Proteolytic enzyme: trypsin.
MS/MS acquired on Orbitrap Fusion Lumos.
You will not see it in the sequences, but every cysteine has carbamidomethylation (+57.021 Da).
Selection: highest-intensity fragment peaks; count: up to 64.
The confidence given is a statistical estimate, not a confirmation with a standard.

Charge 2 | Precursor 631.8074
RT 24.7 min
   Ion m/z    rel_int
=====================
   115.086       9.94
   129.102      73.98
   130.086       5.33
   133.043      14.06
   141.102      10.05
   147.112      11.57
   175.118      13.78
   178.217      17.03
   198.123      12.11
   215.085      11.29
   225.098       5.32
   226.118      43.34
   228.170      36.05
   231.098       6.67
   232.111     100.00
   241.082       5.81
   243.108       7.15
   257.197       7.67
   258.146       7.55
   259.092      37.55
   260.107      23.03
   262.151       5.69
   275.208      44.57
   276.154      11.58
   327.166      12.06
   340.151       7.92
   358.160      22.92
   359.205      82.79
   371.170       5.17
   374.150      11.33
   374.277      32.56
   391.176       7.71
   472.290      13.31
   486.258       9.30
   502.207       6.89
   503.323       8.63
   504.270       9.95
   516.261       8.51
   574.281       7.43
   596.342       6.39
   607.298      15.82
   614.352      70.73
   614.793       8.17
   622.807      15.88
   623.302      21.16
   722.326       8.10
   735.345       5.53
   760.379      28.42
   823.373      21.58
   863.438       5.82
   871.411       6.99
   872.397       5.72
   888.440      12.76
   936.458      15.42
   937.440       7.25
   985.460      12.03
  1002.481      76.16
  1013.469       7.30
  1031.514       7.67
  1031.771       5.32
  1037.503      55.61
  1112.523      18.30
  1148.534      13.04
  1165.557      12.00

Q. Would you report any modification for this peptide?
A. No modification to report.

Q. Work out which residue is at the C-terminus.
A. Lysine, i.e. K.

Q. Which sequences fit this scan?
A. PQTLTDTTEEK (99%)

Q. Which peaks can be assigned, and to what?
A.
- y1, 147.112
- y2, 276.154
- y5, 607.298
- y6, 722.326
- y7, 823.373
- y8, 936.458
- y9, 1037.503
- y10, 1165.557
- b2, 226.118
- b3, 327.166
- y1-H2O, 129.102
- y1-NH3, 130.086
- y2-H2O, 258.146
- y10-NH3, 1148.534
- y10-H2O^2, 574.281
- a2, 198.123
- prec-H2O^2, 622.807
- prec-NH3^2, 623.302

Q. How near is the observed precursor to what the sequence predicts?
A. Theoretical m/z = 631.8092, thus error = -2.8 ppm.

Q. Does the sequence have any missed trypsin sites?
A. The peptide contains none.